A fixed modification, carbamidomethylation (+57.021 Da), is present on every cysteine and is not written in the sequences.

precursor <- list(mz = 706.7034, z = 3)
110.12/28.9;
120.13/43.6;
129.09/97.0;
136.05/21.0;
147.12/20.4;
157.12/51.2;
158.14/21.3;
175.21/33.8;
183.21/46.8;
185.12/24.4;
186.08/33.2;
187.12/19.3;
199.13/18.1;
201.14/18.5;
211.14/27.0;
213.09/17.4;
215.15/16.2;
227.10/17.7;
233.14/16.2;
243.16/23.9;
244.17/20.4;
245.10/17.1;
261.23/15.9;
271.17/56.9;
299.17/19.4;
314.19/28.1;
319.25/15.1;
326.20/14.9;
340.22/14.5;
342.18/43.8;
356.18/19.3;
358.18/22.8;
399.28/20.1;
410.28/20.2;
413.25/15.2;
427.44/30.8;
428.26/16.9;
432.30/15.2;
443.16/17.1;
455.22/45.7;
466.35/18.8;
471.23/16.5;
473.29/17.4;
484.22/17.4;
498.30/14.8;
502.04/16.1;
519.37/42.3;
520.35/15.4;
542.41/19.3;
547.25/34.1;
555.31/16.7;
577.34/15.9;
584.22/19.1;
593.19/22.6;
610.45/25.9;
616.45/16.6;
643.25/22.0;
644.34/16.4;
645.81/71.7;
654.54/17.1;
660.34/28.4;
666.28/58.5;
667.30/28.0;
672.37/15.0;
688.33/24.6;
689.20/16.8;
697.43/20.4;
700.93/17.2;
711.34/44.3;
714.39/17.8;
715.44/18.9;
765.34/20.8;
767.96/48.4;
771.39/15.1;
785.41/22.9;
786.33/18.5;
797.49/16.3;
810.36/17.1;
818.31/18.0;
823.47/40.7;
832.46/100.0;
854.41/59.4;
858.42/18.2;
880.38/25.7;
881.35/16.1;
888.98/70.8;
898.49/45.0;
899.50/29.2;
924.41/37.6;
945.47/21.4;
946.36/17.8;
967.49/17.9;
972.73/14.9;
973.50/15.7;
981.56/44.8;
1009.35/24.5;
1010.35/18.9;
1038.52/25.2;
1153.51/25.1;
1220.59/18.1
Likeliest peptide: GVNAIELMHDAIGHIMQLR
Certainty: near certain
Alternatives: -
Chemical formula: C91H152N28O26S2; Theoretical neutral mass: 2117.0874 Da; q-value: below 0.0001; Order not shown by the fragments: G1-V2, M16-L18
Identified fragments: 175.21 [y1] | 547.25 [y4] | 660.34 [y5] | 797.49 [y6] | 854.41 [y7] | 967.49 [y8] | 1038.52 [y9] | 577.34 [y10^2] | 645.81 [y11^2] | 711.34 [y12^2] | 767.96 [y13^2] | 832.46 [y14^2] | 888.98 [y15^2] | 924.41 [y16^2] | 981.56 [y17^2] | 157.12 [b2] | 271.17 [b3] | 342.18 [b4] | 455.22 [b5] | 584.22 [b6] | 697.43 [b7] | 129.09 [a2] | 243.16 [a3] | 314.19 [a4] | 399.28 [y3-17 or y6^2] | 972.73 [b18^2 or y17-18^2] | 700.93 [prec-18^3] | 110.12 [immonium H]

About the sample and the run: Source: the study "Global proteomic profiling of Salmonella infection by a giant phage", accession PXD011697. Sampled organism(s): Salmonella phage SPN3US. Recorded for this sample: material: cells; medium: M9CA medium with glucose. The proteins had been digested by trypsin. These spectra were measured on Orbitrap Fusion Lumos. Low-resolution MS/MS; allow 0.5 m/z on fragment masses.